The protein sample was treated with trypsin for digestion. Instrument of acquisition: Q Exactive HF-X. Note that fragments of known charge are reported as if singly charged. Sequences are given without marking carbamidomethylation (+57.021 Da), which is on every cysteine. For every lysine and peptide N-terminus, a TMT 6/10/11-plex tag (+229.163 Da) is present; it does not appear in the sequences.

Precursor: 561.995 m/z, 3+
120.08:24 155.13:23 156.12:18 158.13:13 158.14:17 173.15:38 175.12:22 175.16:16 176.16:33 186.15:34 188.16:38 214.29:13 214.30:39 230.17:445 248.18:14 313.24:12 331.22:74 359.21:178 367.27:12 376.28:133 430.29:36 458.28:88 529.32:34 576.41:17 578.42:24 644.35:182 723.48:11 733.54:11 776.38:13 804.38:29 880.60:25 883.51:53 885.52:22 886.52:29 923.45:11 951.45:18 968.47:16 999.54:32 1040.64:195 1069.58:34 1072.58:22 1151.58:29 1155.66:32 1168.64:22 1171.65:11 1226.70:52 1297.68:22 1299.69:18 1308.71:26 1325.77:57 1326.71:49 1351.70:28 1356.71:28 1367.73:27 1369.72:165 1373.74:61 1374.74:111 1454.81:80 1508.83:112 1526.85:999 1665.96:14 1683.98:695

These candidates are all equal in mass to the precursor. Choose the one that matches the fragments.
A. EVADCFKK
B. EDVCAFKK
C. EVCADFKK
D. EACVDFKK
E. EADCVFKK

The answer is A.

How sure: 0.99
Annotated peaks: 376.28 is y1 +K, 733.54 is y2 +K, 367.27 is y2^2, 880.60 is y3 +F, 1040.64 is y4 +C, 1155.66 is y5 +D, 1226.70 is y6 +A, 1325.77 is y7 +V, 359.21 is b1 +E, 458.28 is b2 +V, 529.32 is b3 +A, 644.35 is b4 +D, 804.38 is b5 +C, 951.45 is b6 +F, 1308.71 is b7 +K, 331.22 is a1, 430.29 is a2, 776.38 is a5, 923.45 is a6, 1683.98 is parent, 120.08 is F immonium, 230.17 is whole tag